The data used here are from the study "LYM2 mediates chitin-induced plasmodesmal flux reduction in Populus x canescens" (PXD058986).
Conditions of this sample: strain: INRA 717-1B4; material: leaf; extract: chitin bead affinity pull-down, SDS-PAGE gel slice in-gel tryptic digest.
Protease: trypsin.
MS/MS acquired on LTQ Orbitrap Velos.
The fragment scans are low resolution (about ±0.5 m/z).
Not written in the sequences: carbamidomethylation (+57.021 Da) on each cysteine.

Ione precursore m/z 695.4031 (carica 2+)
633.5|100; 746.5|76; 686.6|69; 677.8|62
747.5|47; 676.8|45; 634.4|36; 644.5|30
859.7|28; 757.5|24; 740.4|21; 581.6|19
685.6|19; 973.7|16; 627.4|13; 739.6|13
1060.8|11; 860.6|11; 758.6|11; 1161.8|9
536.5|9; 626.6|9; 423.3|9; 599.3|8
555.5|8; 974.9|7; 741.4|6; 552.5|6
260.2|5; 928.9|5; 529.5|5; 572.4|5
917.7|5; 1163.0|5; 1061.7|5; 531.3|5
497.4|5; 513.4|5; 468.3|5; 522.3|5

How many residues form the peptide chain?
It contains 12 residues.

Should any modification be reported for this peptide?
None.

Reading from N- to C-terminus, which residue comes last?
Lysine (K)

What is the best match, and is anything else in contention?
IDTSNLLPIYLK
Posterior probability: 99%

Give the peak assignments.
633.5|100 y5; 746.5|76 y6; 686.6|69 precursor-H2O(2+); 677.8|62 ?
747.5|47 y6 iso1; 676.8|45 ?; 634.4|36 y5 iso1; 644.5|30 b6
859.7|28 y7; 757.5|24 b7; 740.4|21 b7-NH3; 581.6|19 y10(2+)
685.6|19 ?; 973.7|16 y8; 627.4|13 b6-NH3; 739.6|13 b7-H2O
1060.8|11 y9; 860.6|11 y7 iso1; 758.6|11 b7 iso1; 1161.8|9 y10
536.5|9 y4; 626.6|9 b6-H2O; 423.3|9 y3; 599.3|8 ?
555.5|8 ?; 974.9|7 y8 iso1; 741.4|6 b7-NH3 iso1; 552.5|6 ?
260.2|5 y2; 928.9|5 ?; 529.5|5 ?; 572.4|5 y10-H2O(2+)
917.7|5 ?; 1163.0|5 ?; 1061.7|5 y9 iso1; 531.3|5 b5
497.4|5 ?; 513.4|5 b5-H2O; 468.3|5 ?; 522.3|5 ?

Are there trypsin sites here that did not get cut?
None.

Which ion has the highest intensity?
m/z 633.5 is identified as y5, representing the last 5 residues (PIYLK), charge 1+.

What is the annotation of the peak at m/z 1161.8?
m/z 1161.8: y10, the last 10 residues (TSNLLPIYLK), charge 1+.

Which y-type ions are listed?
y2, y3, y4, y5, y6, y7, y8, y9 and y10.